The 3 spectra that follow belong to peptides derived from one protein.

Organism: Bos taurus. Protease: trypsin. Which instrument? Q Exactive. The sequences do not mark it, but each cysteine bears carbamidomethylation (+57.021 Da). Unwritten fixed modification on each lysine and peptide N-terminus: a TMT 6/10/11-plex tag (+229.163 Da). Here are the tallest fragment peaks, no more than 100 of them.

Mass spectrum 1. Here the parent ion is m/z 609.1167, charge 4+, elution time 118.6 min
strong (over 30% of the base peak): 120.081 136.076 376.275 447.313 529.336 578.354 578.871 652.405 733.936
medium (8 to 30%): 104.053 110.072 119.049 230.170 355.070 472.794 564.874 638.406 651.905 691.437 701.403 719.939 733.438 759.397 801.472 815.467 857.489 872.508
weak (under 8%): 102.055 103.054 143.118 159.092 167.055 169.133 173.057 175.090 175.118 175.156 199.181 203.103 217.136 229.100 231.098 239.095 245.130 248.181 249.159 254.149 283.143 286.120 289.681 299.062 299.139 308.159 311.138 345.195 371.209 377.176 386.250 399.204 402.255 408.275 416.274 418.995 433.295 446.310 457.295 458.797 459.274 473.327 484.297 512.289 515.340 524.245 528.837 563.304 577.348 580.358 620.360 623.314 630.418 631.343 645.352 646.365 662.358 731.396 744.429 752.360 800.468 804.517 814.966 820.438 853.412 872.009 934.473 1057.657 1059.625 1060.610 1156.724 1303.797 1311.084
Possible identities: {"DLKELVFYYLIMAK": "very high, 99%"}
Marked peaks:
102.055	imm E
104.053	imm M
120.081	imm F
136.076	imm Y
217.136	IM-CO internal
230.170	intact tag
245.130	IM internal
283.143	FY-CO internal
289.681	y3 2+
311.138	FY internal
345.195	b1
376.275	y1
408.275	b3 2+
447.313	y2
472.794	b4 2+
484.297	y6 2+
529.336	b5 2+
578.354	y3
578.871	b6 2+
652.405	b7 2+
691.437	y4
733.936	b8 2+
804.517	y5
815.467	b9 2+
872.009	b10 2+
872.508	b10 2+ iso1
1057.657	b5
1156.724	b6
1303.797	b7

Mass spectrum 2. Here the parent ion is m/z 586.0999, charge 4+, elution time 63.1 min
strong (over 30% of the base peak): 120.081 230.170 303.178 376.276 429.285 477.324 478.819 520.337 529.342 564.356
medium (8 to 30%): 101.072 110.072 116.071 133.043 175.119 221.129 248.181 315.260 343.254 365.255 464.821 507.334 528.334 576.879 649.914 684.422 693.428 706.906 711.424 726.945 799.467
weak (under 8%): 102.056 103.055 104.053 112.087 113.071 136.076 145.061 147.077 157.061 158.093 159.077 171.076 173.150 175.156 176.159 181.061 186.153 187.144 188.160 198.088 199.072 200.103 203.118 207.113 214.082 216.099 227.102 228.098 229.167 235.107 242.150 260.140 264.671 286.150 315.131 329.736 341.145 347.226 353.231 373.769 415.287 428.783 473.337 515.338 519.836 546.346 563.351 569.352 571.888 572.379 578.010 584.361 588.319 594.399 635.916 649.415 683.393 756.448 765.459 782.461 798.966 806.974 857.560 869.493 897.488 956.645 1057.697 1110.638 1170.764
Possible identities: {"KAAQVTIQSSGTFSTK": "very high, 99%"}
Marked peaks:
101.072	imm Q
120.081	imm F
145.061	SG internal
159.077	GT internal
198.088	QS-H2O internal
200.103	AQ internal
207.113	FS-CO internal
216.099	QS internal
230.170	intact tag
235.107	FS internal
242.150	IQ internal
329.736	b2 2+
365.255	b3 2+
376.276	y1
429.285	b4 2+
477.324	y2
478.819	b5 2+
520.337	b6-H2O 2+
529.342	b6 2+
546.346	y3-H2O
564.356	y3
576.879	b7-H2O 2+
649.914	b8 2+
684.422	b9-H2O 2+
693.428	b9 2+
711.424	y4
756.448	b11-H2O 2+
765.459	b11 2+
806.974	b12-H2O 2+
857.560	b4
869.493	y6
1170.764	b7

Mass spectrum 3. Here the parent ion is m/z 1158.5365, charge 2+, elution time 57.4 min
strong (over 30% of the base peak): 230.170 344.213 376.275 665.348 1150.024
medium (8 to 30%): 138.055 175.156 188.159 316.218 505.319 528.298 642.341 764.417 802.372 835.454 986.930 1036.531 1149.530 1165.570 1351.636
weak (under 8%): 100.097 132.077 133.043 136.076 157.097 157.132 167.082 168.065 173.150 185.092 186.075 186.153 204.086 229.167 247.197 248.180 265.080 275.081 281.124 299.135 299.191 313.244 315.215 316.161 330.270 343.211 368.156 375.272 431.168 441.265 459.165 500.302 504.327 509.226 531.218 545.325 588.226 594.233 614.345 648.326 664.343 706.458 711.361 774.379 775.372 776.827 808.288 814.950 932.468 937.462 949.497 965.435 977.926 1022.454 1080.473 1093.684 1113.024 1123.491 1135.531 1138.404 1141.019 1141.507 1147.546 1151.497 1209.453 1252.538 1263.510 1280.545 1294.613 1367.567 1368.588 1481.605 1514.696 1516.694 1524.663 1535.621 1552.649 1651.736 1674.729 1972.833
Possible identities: {"NPSNCYGEESNAVCEK": "very high, 99%"}
Marked peaks:
133.043	imm C(cam)
136.076	imm Y
157.097	PS-CO internal
167.082	PS-H2O internal
185.092	PS internal
230.170	intact tag
275.081	NC internal
281.124	PSN-H2O internal
299.135	PSN internal
316.218	a1
344.213	b1
376.275	y1
441.265	b2
459.165	PSNC internal
500.302	a3
505.319	y2
528.298	b3
614.345	a4
642.341	b4
648.326	y3-NH3
665.348	y3
764.417	y4
774.379	a5
802.372	b5
835.454	y5
932.468	y6-NH3
949.497	y6
965.435	b6
977.926	y15-H2O 2+
986.930	y15 2+
1022.454	b7
1036.531	y7
1149.530	precursor-H2O 2+
1150.024	precursor-NH3 2+
1151.497	b8
1165.570	y8
1252.538	a9
1263.510	b9-NH3
1280.545	b9
1294.613	y9
1351.636	y10
1367.567	b10
1481.605	b11
1514.696	y11
1524.663	a12
1535.621	b12-NH3
1552.649	b12
1674.729	y12

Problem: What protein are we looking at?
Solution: Alpha-2-macroglobulin (A2M, Q7SIH1).